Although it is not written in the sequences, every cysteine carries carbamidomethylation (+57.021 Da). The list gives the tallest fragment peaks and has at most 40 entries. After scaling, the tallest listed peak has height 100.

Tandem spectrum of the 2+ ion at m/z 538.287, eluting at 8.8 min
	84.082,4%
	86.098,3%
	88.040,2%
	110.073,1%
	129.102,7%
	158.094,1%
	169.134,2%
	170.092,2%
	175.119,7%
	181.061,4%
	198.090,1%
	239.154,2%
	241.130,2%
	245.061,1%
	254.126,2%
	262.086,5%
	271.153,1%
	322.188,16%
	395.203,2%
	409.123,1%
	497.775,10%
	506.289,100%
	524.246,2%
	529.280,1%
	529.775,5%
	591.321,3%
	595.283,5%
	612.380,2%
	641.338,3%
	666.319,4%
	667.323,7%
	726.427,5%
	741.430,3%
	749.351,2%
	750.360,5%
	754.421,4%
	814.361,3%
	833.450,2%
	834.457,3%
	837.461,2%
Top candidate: NRELQIM[+15.9949]R (confidence 0.90)
Molecular formula: C43H78N16O14S | Cleavages seen: 4 of 7 | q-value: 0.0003 | Species: Sordaria macrospora | Precursor neutral mass: 1074.559 Da
Matched peaks: 86.098 imm(L/I) | 158.094 y1-17 | 175.119 y1 | 254.126 b2-17 | 271.153 b2 | 506.289 p-64^2 | 529.280 p-18^2 | 529.775 p-17^2 | 612.380 y5-64 | 641.338 b5 | 726.427 a6 | 741.430 y6-64 | 754.421 b6 | 837.461 b7-64
Likely co-fragmented peptide: NM[+15.9949]M[+15.9949]AASDFR, 2+, precursor 537.72. Ions: 262.086 b2 | 322.188 y2 | 409.123 b3 | 524.246 y4 | 595.283 y5 | 666.319 y6

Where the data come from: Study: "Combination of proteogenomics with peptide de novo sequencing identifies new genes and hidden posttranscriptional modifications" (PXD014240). Taxonomy: Sordaria macrospora. Sample details: strain: R19027 (wild type); genotype: wild type; genome: PRJNA391581; material: mycelium; time: 7 days; medium: BMM liquid medium; method: trypsin digestion, pH 8. Protein cleavage by trypsin.